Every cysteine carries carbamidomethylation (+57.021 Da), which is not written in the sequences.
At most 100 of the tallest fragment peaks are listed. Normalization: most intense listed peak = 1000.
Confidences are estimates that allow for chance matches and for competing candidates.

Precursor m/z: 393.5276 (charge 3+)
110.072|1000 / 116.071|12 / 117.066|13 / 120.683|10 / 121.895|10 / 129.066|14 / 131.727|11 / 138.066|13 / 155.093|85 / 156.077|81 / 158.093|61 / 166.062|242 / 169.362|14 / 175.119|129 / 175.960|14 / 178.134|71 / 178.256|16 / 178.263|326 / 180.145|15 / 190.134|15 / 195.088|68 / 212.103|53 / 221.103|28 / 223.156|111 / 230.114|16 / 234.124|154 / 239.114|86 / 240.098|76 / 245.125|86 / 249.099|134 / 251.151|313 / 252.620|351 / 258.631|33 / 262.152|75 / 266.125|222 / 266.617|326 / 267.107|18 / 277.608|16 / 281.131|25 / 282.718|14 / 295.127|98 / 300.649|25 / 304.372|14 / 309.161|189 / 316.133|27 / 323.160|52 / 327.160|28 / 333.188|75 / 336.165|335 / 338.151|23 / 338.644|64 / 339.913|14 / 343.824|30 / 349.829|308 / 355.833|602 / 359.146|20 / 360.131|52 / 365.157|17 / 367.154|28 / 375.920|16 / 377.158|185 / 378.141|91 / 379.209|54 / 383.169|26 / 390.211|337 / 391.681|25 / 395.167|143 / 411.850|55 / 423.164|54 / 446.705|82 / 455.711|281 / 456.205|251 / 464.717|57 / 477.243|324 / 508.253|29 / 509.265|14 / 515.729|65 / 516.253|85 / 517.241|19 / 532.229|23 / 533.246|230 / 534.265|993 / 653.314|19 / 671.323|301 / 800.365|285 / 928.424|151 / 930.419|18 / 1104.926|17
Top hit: IHQEHGSGASR
Estimated confidence: confident
Lower-ranked matches: none close
Modifications: none; Formula: C47H75N19O17; Mass error: +1.8 ppm; Explained intensity: 66%; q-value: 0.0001; Protein: DNA resolvase protein (RHE_PD00005, Q8KKT2); Protein positions: 60-70; Protein's organism: Rhizobium etli; Order taken from the database: none
Annotation:
| m/z | ion |
|---|---|
| 175.119 | y1+ |
| 262.152 | y2+ |
| 333.188 | y3+ |
| 390.211 | y4+ |
| 477.243 | y5+ |
| 534.265 | y6+ |
| 671.323 | y7+ |
| 336.165 | y7++ |
| 800.365 | y8+ |
| 928.424 | y9+ |
| 464.717 | y9++ |
| 533.246 | y10++ |
| 355.833 | y10+++ |
| 251.151 | b2+ |
| 379.209 | b3+ |
| 508.253 | b4+ |
| 323.160 | b5++ |
| 158.093 | y1-NH3+ |
| 245.125 | y2-NH3+ |
| 516.253 | y6-H2O+ |
| 517.241 | y6-NH3+ |
| 258.631 | y6-H2O++ |
| 653.314 | y7-H2O+ |
| 327.160 | y7-H2O++ |
| 391.681 | y8-H2O++ |
| 455.711 | y9-H2O++ |
| 456.205 | y9-NH3++ |
| 223.156 | a2+ |
| 129.066 | internal GA |
| 195.088 | internal HG |
| 266.125 | internal HQ |
| 377.158 | internal HQE-H2O |
| 395.167 | internal HQE |
| 532.229 | internal HQEH |
| 110.072 | H immonium |

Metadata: Sampled organism(s): Rhizobium etli CFN 42. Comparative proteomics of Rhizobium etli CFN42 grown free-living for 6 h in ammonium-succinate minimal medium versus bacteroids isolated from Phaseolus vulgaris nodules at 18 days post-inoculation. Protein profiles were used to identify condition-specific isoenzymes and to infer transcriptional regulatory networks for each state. Experimental condition: strain: CFN42; material: free-living cells; setting: free-living culture; time: 6 h growth; medium: minimal medium with ammonium chloride and succinate. Proteolysis was carried out with trypsin. Tandem mass spectra were obtained on LTQ by means of HCD fragmentation.